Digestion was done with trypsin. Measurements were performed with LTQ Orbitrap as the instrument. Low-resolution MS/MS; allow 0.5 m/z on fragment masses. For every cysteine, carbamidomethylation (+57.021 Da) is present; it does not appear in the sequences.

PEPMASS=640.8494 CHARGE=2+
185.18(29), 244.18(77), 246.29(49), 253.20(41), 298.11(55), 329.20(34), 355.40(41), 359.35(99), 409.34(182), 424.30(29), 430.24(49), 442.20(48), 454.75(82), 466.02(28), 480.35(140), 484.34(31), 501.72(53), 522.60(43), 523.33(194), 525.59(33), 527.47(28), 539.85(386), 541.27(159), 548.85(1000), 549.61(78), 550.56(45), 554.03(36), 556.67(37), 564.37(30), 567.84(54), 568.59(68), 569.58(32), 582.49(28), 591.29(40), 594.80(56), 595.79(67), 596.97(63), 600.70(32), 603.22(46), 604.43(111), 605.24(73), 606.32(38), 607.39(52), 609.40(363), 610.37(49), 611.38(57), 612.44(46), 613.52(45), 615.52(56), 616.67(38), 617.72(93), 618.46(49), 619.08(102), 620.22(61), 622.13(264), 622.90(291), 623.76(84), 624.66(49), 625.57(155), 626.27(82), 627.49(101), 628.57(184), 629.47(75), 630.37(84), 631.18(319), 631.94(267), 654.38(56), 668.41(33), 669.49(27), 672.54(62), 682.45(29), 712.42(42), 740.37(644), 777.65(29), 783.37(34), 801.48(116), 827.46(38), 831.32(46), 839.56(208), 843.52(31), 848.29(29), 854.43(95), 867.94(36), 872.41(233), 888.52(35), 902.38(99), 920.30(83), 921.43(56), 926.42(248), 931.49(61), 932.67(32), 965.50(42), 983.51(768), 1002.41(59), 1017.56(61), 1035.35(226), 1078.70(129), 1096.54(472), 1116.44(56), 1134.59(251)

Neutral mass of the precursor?
1279.684 Da, the result of (m/z minus 1.00728) times 2.

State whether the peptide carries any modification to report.
No, none.

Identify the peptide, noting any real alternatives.
AIIGSVMEAYVK [near certain, 99%]

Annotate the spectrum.
y2 +VK = 246.29, y3 +Y = 409.34, y4 +A = 480.35, y5 +E = 609.40, y6 +M = 740.37, y7 +V = 839.56, y8 +S = 926.42, y9 +G = 983.51, y10 +I = 1096.54, y10^2+ = 548.85, b2 +AI = 185.18, b3 +I = 298.11, b5 +GS = 442.20, b6 +V = 541.27, b8 +ME = 801.48, b9 +A = 872.41, b10 +Y = 1035.35, b11 +V = 1134.59, y5-18 = 591.29, y9-18 = 965.50, y10-18^2+ = 539.85, b5-18 = 424.30, b6-18 = 523.33, b7-18 = 654.38, b8-18 = 783.37, b9-18 = 854.43, b10-18 = 1017.56, y5 iso1 = 610.37

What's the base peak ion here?
Peak m/z 548.85 -> y10^2+: the last 10 residues (IGSVMEAYVK), charge 2+.

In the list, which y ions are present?
y2, y3, y4, y5, y6, y7, y8, y9 and y10.